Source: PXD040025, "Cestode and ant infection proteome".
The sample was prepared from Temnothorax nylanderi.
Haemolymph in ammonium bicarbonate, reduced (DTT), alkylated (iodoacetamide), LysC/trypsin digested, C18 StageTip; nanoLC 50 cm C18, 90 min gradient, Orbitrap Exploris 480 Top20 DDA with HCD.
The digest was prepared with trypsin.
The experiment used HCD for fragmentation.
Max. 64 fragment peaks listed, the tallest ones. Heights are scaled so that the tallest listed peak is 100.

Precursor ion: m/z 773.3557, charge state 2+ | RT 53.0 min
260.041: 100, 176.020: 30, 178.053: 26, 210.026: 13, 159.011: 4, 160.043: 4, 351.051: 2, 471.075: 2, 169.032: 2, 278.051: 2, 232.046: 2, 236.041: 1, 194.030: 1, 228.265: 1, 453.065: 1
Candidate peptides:
1. [Carbamidomethyl]-ITESETEFANGYK [unlikely]
Observed mass: 1544.697 Da
Fragment matches: none